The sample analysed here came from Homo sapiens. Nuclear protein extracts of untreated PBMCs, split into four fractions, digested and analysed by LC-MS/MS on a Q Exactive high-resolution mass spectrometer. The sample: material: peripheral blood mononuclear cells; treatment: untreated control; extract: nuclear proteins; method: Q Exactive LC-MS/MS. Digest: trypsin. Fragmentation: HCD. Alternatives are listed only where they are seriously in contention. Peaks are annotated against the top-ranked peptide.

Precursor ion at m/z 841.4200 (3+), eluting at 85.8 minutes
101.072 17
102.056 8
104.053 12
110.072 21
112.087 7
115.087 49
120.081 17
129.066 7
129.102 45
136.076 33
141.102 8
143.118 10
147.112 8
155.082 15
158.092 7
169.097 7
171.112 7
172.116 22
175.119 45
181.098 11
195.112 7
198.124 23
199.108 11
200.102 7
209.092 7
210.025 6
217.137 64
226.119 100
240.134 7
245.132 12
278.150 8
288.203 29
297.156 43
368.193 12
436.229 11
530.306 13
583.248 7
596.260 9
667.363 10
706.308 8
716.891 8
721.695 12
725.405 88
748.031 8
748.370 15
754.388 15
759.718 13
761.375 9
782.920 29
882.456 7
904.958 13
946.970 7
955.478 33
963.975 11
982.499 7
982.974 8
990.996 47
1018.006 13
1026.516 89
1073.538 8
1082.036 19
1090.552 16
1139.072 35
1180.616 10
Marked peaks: 101.072 Imm-Q | 102.056 Imm-E | 104.053 Imm-M | 110.072 Imm-H | 112.087 Imm-R-17 | 158.092 y1-17 | 175.119 y1 | 198.124 int(PQ-28) | 200.102 int(QA) | 217.137 a2 | 226.119 int(PQ) | 245.132 b2 | 297.156 int(PQA) | 368.193 int(PQAA) | 530.306 y5 | 667.363 y6 | 716.891 y13-17^2 | 725.405 y13^2 | 759.718 y21^3 | 782.920 y14^2 | 882.456 y8 | 904.958 y16^2 | 946.970 y17-17^2 | 955.478 y17^2 | 990.996 y18^2 | 1018.006 y19-17^2 | 1026.516 y19^2 | 1082.036 y20-17^2 | 1090.552 y20^2 | 1139.072 y21^2 | 1180.616 y11
Leading candidate: MLPQAATEDDIRGQLQSHGVQAR picked at isotope +1
Chance of being right: 90%
Modified residues: none; Chemical formula: C104H173N35O36S; Theoretical neutral mass: 2520.2503 Da; Intensity explained: 65%; Species: Homo sapiens